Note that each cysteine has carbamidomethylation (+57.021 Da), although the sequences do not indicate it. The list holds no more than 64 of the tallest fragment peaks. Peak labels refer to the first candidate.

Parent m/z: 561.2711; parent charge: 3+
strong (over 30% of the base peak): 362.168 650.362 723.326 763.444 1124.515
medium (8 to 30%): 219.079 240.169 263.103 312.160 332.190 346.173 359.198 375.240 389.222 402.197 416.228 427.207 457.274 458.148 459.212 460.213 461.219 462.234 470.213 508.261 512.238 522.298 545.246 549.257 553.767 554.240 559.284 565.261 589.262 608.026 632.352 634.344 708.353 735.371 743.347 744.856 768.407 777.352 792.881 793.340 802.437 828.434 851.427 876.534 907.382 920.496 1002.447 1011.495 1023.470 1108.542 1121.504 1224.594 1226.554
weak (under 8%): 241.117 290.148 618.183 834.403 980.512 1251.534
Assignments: 332.190 -> y3; 723.326 -> y6; 362.168 -> y6^2; 851.427 -> y7; 1023.470 -> y9; 512.238 -> y9^2; 1124.515 -> y10; 743.347 -> y13^2; 792.881 -> y14^2; 312.160 -> b3; 834.403 -> y7-NH3; 553.767 -> y10-H2O^2; 402.197 -> int(TGDK)
Top candidate: PVDFVTGDKFDENAK
Match probability: 0.99
Modifications: none | Calculated monoisotopic mass: 1680.7995 Da | Precursor error: -4.8 ppm | Explained intensity: 28% | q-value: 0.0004 | Protein's organism: Mus musculus | Precursor neutral mass: 1680.791 Da | Stretches of unproven order: F4-V5, G7-D8, F10-E12, N13-K15

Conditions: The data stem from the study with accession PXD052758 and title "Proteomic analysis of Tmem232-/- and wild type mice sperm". This sample is of Mus musculus origin. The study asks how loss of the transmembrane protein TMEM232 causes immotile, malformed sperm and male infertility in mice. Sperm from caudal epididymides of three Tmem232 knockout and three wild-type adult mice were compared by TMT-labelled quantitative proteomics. Recorded for this sample: material: sperm from caudal epididymis; time: 8 weeks old; multiplexed genotypes: Tmem232 knockout and wild type. Protease for the digest: trypsin. The measurements were made on timsTOF Pro. Processing: isotope clusters collapsed and converted to charge 1; other peaks left as measured.